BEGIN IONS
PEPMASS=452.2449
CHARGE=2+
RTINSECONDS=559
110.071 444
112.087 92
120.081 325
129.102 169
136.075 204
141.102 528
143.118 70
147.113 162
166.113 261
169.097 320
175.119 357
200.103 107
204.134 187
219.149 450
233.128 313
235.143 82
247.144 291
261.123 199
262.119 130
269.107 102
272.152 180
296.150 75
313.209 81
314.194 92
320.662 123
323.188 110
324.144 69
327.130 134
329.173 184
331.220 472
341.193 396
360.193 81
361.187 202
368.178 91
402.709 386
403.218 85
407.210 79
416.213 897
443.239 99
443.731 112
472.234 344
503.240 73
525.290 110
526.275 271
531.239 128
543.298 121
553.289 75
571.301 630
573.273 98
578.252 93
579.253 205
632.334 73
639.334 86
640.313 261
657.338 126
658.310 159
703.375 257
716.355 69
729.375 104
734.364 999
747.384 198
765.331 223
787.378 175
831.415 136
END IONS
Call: VFNPDRR
Probability: 99%
Error: +3.3 ppm | Share of listed intensity explained: 36% | Bonds covered: 5 of 6 | From protein: Nitroreductase (Amuc_1440, B2UKY9) | Taxon: Akkermansia muciniphila | Measured neutral mass: 902.475 Da
Fragment annotation: 331.220 -> y(2), 219.149 -> a(2), 402.709 -> y(6)++, 175.119 -> y(1), 120.081 -> Imm-F, 247.144 -> b(2), 526.275 -> y(4)-NH3, 640.313 -> y(5)-NH3, 361.187 -> b(3), 329.173 -> y(5)++, 272.152 -> y(4)++, 787.378 -> y(6)-NH3, 327.130 -> int NPD, 657.338 -> y(5), 320.662 -> y(5)-NH3++, 543.298 -> y(4), 443.731 -> parent-NH3++, 525.290 -> y(4)-H2O, 729.375 -> b(6), 443.239 -> parent-H2O++, 573.273 -> b(5), 112.087 -> Imm-R-NH3, 314.194 -> y(2)-NH3, 639.334 -> y(5)-H2O, 313.209 -> y(2)-H2O
Probably co-isolated: APYVMHGK, 2+, precursor 451.73. Ions: 147.113 -> y(1), 169.097 -> b(2), 204.134 -> y(2), 341.193 -> y(3), 472.234 -> y(4), 571.301 -> y(5), 734.364 -> y(6), 831.415 -> y(7)

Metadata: Source organism: Akkermansia muciniphila ATCC BAA-835. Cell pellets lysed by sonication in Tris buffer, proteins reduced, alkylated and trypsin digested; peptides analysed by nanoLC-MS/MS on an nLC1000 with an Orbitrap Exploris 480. Sample details: strain: MucT (ATCC BAA-835); material: cells; medium: basal medium; treatment: vehicle control; time: 21 h. The proteins underwent trypsin digestion. How were the spectra acquired? On Orbitrap Exploris 480, using HCD.